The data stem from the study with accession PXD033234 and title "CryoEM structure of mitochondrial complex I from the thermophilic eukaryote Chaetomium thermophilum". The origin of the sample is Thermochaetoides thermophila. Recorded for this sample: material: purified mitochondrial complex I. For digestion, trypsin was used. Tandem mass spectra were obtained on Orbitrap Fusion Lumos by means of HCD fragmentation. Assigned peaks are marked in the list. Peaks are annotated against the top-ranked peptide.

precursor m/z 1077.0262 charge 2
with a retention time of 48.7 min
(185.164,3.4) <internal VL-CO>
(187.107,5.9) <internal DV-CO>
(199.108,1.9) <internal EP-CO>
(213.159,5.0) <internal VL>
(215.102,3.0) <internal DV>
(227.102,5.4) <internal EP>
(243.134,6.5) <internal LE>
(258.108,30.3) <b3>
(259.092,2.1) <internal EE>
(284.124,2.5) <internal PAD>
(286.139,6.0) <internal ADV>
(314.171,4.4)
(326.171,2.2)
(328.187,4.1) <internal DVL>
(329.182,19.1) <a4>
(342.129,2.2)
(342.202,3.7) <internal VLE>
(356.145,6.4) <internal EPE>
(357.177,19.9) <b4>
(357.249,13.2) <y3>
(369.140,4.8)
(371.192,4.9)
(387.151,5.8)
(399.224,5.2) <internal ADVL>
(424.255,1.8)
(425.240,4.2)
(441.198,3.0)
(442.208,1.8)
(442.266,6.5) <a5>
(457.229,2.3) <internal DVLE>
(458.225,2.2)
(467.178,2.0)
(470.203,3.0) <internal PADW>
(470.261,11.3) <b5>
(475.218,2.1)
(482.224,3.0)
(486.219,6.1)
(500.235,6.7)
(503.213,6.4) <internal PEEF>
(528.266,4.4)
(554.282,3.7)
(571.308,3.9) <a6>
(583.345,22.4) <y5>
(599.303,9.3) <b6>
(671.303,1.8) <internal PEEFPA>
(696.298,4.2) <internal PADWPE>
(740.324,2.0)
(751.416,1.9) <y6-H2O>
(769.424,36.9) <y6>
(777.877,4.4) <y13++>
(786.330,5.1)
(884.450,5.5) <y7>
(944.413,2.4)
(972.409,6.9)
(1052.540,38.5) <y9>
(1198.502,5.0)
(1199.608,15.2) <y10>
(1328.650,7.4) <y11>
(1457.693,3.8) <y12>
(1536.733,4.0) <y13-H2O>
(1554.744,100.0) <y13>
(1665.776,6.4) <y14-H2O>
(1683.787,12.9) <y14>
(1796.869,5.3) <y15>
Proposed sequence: AADVLEPEEFPADWPEPLK (99%)
Mods: none
Theoretical neutral mass: 2152.0365 Da
Matched intensity: 84%
Protein: Cholesterol oxidase (CTHT_0027980, G0S7F7)
Location: 253-271
Order not shown by the fragments: A1-D3, P11-A12, P15-E16, P17-K19